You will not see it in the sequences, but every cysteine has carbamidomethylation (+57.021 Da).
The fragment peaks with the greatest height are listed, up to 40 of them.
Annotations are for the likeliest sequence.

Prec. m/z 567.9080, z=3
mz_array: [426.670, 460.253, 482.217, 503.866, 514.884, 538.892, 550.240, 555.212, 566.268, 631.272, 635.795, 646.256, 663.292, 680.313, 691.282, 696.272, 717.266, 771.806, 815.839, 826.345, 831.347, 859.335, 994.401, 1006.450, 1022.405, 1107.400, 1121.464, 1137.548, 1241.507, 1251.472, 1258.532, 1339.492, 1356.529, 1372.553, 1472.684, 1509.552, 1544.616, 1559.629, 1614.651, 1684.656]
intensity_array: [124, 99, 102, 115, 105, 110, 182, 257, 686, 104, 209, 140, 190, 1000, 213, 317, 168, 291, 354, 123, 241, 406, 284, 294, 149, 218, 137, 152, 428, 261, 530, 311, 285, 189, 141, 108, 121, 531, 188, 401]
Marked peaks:
m/z 566.268: y(4)
m/z 680.313: y(5) +N
m/z 1006.450: y(7) +YY
m/z 1121.464: y(8) +D
m/z 1258.532: y(9) +H
m/z 1559.629: y(11) +WD
m/z 815.839: y(12)^2 +A
m/z 696.272: b(6)
m/z 859.335: b(7) +Y
m/z 1022.405: b(8) +Y
m/z 663.292: y(5)-NH3
m/z 826.345: y(6)-NH3
m/z 1241.507: y(9)-NH3
m/z 1356.529: y(10)-NH3
m/z 771.806: y(11)-NH3^2
m/z 831.347: a(7)
m/z 994.401: a(8)
Peptide call: AAWDHDYYNNNYR - 99%
Elemental formula: C76H96N22O24 | Precursor mass error: +3.2 ppm | Matched intensity: 61% | Backbone bonds with an ion: 8 of 12 | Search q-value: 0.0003 | Neutral mass: 1700.702 Da | Termini: one end was not made by the enzyme | Order not fixed by the main ion series: W3-D4, N10-R13

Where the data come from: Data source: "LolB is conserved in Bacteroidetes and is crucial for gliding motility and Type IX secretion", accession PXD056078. Material from Flavobacterium johnsoniae was analysed. Proteins were cut into peptides with trypsin. The instrument used was timsTOF Pro.